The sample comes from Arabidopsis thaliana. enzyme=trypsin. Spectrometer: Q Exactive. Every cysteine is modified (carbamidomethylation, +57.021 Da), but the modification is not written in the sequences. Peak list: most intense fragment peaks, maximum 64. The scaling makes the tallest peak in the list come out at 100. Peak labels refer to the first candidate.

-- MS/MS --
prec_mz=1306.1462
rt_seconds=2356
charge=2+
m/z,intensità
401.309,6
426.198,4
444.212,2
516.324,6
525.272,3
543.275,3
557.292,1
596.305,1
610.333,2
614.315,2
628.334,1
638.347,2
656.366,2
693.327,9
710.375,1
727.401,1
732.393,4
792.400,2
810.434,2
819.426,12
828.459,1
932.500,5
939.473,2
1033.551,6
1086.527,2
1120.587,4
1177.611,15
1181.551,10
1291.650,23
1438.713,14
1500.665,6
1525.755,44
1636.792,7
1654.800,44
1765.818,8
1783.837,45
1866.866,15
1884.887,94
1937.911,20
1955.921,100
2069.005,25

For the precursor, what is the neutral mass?
With 1.00728 as the proton mass, (m/z − 1.00728) × 2 = 2610.278 Da.

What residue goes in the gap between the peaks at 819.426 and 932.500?
Measured gap 113.074 versus residue mass 113.084: a match to leucine or isoleucine (L/I).

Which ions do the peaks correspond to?
1955.921 = y18, 1884.887 = y17, 1783.837 = y16, 1525.755 = y14, 1654.800 = y15, 2069.005 = y19, 1291.650 = y12, 1937.911 = y18-H2O, 1866.866 = y17-H2O, 1177.611 = y11, 1438.713 = y13, 819.426 = y7, 1765.818 = y16-H2O, 1636.792 = y15-H2O, 516.324 = y4, 1033.551 = y9, 932.500 = y8, 1120.587 = y10, 732.393 = y6, 525.272 = b5-H2O, 543.275 = b5, 444.212 = int. NDTL, 656.366 = b6, 810.434 = b8-H2O, 1086.527 = b10, 939.473 = b9-H2O, 638.347 = b6-H2O, 614.315 = y5-NH3, 710.375 = b7-NH3, 727.401 = b7, 828.459 = b8

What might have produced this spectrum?
LVNDTLATEESFNGSTLSTDDLLR [secure]